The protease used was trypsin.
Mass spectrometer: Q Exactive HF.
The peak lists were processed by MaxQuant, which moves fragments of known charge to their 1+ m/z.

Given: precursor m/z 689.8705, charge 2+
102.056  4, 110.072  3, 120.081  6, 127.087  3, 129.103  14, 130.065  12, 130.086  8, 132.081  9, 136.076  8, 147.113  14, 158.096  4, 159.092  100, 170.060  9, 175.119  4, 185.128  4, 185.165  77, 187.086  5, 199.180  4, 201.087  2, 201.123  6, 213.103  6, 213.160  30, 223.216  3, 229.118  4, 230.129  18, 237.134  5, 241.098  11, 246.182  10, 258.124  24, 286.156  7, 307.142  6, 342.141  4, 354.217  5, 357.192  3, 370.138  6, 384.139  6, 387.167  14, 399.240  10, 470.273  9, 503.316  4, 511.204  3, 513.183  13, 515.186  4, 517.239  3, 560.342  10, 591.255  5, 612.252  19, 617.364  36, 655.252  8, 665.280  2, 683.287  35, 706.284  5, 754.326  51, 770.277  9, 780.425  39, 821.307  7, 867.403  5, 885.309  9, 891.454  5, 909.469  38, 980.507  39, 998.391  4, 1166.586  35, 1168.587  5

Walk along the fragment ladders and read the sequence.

The precursor at m/z 689.8705, charge 2+, has a neutral mass of 1377.726 Da.

Start at 19.018 (water plus a proton) and follow the y series from the C-terminus:
y1 147.113: +128.095 = K
y2 246.182: +99.069 = V
y? 503.316: +257.134 = perhaps A + W, or E + K, or R + T (order unknown)
y? 560.342: +57.026 = G
y? 617.364: +57.022 = G
y? 780.425: +163.061 = Y
y? 909.469: +129.044 = E
y? 980.507: +71.038 = A
y? 1166.586: +186.079 = W
Between the last y ion and the whole peptide (MH+): 212.15 = perhaps L/I + V (order unknown)

The b ions, taken from the N-terminus, build up from a proton (1.007):
b2 213.160: +212.153 = perhaps L/I + V (order unknown)
b3 399.240: +186.080 = W
b4 470.273: +71.033 = A

So far the sequence reads [212.153]WAEYGG[257.134]VK, with masses in place of the unread parts.

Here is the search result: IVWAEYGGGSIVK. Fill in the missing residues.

212.153 = IV (calculated 212.152)
257.134 = GSI (calculated 257.138)
Peptide mass: 1377.729 Da (calculated).

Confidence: 99%
Assigned peaks: y1 147.113; y2 246.182; y5 503.316; y6 560.342; y7 617.364; y8 780.425; y9 909.469; y10 980.507; y11 1166.586; b2 213.160; b3 399.240; b4 470.273; y1-H2O 129.103; y1-NH3 130.086; y9-H2O 891.454; a2 185.165; int AE 201.087; int SI 201.123; int WA-CO 230.129; int WA 258.124; int VW 286.156; int VWA 357.192; int WAE 387.167; Imm-E 102.056; Imm-Y 136.076; Imm-W 159.092